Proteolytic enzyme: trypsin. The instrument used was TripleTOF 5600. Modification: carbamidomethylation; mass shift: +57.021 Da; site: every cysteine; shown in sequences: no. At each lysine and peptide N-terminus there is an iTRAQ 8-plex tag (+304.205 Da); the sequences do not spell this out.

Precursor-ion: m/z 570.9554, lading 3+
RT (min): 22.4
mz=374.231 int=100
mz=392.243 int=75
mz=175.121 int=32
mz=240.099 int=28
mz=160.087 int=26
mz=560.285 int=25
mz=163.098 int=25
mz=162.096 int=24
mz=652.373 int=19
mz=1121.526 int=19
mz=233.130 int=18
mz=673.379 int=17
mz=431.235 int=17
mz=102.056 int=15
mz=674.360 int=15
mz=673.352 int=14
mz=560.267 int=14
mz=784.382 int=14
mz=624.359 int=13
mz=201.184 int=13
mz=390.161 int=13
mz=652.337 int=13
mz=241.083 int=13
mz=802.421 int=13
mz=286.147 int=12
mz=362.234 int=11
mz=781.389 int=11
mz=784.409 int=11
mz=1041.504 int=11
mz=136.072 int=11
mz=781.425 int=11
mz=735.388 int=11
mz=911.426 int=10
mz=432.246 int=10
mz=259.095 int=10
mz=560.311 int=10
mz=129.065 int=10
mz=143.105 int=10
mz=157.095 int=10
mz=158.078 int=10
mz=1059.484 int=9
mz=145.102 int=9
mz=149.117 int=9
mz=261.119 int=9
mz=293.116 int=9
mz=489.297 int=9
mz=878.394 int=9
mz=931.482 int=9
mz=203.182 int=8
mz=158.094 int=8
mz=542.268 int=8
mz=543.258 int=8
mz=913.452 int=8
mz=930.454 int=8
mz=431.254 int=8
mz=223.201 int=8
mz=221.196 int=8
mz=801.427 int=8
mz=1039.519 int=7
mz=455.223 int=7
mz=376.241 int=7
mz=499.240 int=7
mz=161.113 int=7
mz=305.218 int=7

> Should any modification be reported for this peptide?
No, there is none to report.

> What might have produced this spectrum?
SPYEEQLEQQR
Match confidence: almost certain
Next best: none close

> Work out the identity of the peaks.
102.056 (Imm-E); 158.094 (y1-NH3); 175.121 (y1); 286.147 (y2-NH3); 392.243 (b1); 431.235 (y3); 489.297 (b2); 542.268 (y4-H2O); 543.258 (y4-NH3); 560.285 (y4); 624.359 (a3); 652.373 (b3); 673.352 (y5); 781.389 (b4); 784.382 (y6-NH3); 801.427 (y6); 913.452 (y7-NH3); 930.454 (y7); 1041.504 (y8-H2O)

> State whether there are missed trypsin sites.
It has none.